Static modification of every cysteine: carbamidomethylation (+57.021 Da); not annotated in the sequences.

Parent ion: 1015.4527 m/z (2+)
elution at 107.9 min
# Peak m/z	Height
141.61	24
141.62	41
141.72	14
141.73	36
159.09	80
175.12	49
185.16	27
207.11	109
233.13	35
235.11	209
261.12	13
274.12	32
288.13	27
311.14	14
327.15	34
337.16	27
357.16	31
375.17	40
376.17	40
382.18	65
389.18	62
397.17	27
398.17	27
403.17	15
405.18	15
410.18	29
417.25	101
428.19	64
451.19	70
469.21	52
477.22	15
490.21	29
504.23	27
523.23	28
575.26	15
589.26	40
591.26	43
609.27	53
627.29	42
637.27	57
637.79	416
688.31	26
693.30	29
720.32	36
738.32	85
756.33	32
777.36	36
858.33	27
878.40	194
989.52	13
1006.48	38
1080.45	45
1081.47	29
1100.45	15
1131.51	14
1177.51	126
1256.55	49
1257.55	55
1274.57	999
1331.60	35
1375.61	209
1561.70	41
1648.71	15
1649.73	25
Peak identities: 175.12 y1 +R, 417.25 y3 +IE, 777.36 y7, 878.40 y8 +T, 1177.51 y11 +PSD, 589.26 y11 2+, 1274.57 y12 +P, 637.79 y12 2+, 1375.61 y13 +T, 688.31 y13 2+, 1561.70 y14 +W, 1648.71 y15 +S, 235.11 b2 +AY, 382.18 b3 +F, 469.21 b4 +S, 756.33 b6 +WT, 1256.55 y12-H2O, 1257.55 y12-NH3, 451.19 b4-H2O, 637.27 b5-H2O, 738.32 b6-H2O, 207.11 a2, 274.12 internal SW, 288.13 internal WT, 311.14 internal YF, 357.16 internal SWT-H2O, 375.17 internal SWT, 397.17 internal PPSD, 398.17 internal YFS, 159.09 immonium W, 1649.73 y15 isotope
What it could be: {"AYFSWTPPSDTGGMDIER": "confident"}
Monoisotopic mass: 2028.8887 Da | Precursor error: +1.0 ppm | Backbone bonds with an ion: 10 of 17 | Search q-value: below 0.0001 | Protein match: Uncharacterized protein (NEMVEDRAFT_v1g241555, A7RYG2) | Residues: 586-603 | Stretches of unproven order: A1-Y2, P8-D10, G12-D15, I16-E17

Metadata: Source species: Nematostella vectensis. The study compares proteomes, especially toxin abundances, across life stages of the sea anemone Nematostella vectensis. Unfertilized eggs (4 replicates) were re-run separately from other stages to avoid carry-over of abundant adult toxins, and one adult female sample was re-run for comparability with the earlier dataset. Proteins were cut into peptides with trypsin. Instrument: Q Exactive, HCD.